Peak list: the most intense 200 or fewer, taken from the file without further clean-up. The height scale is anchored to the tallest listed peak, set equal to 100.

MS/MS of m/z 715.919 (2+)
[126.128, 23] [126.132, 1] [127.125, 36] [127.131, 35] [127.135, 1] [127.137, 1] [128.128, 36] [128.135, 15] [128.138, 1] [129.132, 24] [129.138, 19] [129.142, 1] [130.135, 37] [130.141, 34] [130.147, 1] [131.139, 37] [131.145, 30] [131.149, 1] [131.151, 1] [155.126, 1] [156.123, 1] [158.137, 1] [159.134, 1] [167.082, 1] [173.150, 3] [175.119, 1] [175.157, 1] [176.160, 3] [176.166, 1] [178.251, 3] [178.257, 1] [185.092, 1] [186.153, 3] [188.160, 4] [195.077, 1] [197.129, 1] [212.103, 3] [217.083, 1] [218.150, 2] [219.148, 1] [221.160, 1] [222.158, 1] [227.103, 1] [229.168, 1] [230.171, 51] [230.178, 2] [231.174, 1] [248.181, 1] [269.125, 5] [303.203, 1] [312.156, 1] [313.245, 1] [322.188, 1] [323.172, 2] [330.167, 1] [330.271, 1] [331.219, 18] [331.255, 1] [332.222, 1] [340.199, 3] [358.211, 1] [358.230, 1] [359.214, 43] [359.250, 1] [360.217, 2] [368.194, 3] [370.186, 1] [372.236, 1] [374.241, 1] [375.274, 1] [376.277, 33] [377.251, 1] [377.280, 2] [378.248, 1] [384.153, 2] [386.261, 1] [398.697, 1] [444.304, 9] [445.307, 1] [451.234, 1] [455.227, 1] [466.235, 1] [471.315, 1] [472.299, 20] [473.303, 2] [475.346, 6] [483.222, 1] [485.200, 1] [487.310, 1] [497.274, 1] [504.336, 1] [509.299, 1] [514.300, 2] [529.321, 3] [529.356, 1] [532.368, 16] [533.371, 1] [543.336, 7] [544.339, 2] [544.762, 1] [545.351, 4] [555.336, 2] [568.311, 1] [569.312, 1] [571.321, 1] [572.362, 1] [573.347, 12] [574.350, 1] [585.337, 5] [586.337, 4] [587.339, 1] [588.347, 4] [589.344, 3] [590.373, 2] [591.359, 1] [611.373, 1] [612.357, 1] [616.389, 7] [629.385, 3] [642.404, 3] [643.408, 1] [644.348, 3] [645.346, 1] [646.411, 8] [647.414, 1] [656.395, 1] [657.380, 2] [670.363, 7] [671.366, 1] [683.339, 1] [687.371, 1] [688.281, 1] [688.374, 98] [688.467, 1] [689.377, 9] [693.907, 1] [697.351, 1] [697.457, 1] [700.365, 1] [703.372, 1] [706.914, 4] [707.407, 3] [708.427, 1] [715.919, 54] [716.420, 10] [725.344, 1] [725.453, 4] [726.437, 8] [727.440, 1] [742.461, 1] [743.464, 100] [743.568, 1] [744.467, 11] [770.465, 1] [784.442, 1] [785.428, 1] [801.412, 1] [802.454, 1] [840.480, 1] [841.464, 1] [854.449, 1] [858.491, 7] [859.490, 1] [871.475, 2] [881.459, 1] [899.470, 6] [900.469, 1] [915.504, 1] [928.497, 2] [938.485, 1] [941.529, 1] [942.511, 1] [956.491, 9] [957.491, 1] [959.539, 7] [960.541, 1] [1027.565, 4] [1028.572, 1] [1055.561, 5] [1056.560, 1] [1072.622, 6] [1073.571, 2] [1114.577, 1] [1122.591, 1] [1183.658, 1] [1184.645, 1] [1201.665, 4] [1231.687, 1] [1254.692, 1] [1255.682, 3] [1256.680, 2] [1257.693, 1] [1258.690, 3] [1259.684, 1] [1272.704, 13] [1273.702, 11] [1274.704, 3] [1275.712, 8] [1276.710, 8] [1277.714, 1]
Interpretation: (tmt)-ELTDPNGVK(tmt) 99%
Theoretical neutral mass: 1429.8182 Da; Bonds covered: 8 of 8; Observed mass: 1429.823 Da
Labelled peaks: 126.128 [tag reporter]; 126.132 [tag reporter]; 127.125 [tag reporter]; 127.131 [tag reporter]; 127.135 [tag reporter]; 127.137 [tag reporter]; 128.128 [tag reporter]; 128.135 [tag reporter]; 128.138 [tag reporter]; 129.132 [tag reporter]; 129.138 [tag reporter]; 129.142 [tag reporter]; 130.135 [tag reporter]; 130.141 [tag reporter]; 130.147 [tag reporter]; 131.139 [tag reporter]; 131.145 [tag reporter]; 131.149 [tag reporter]; 131.151 [tag reporter]; 212.103 [internal PN]; 217.083 [internal TD]; 230.171 [tag ion]; 231.174 [tag ion M+1]; 269.125 [internal PNG]; 312.156 [internal LTD-H2O]; 330.167 [internal LTD]; 331.219 [a1]; 332.222 [a1 M+1]; 359.214 [b1]; 359.250 [y1-NH3]; 360.217 [b1 M+1]; 368.194 [internal PNGV]; 372.236 [y5 2+]; 376.277 [y1]; 377.280 [y1 M+1]; 384.153 [internal DPNG]; 444.304 [a2]; 445.307 [a2 M+1]; 472.299 [b2]; 473.303 [b2 M+1]; 475.346 [y2]; 532.368 [y3]; 533.371 [y3 M+1]; 545.351 [a3]; 555.336 [b3-H2O]; 573.347 [b3]; 574.350 [b3 M+1]; 629.385 [y4-NH3]; 646.411 [y4]; 647.414 [y4 M+1]; 670.363 [b4-H2O]; 671.366 [b4-H2O M+1]; 688.374 [b4]; 689.377 [b4 M+1]; 706.914 [parent-H2O 2+]; 715.919 [parent 2+]; 716.420 [parent 2+ M+1]; 726.437 [y5-NH3]; 727.440 [y5-NH3 M+1]; 743.464 [y5]; 744.467 [y5 M+1]; 785.428 [b5]; 840.480 [y6-H2O]; 841.464 [y6-NH3]; 858.491 [y6]; 859.490 [y6 M+1]; 871.475 [a6]; 881.459 [b6-H2O]; 899.470 [b6]; 900.469 [b6 M+1]; 928.497 [a7]; 938.485 [b7-H2O]; 941.529 [y7-H2O]; 942.511 [y7-NH3]; 956.491 [b7]; 957.491 [b7 M+1]; 959.539 [y7]; 960.541 [y7 M+1]; 1027.565 [a8]; 1028.572 [a8 M+1]; 1055.561 [b8]; 1056.560 [b8 M+1]; 1072.622 [y8]

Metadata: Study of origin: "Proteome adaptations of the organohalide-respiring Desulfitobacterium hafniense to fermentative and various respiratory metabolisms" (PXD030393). The biological material was derived from Desulfitobacterium hafniense DCB-2. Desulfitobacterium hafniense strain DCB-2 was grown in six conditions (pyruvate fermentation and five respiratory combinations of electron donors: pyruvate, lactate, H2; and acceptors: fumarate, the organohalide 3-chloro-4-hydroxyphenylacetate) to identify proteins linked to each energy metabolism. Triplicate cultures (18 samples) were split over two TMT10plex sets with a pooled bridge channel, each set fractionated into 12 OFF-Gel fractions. The sample: strain: DCB-2; material: cells; extract: OFF-Gel peptide fraction; fraction: 01. Cleavage enzyme: trypsin. How were the spectra acquired? On Orbitrap Fusion Lumos, using HCD.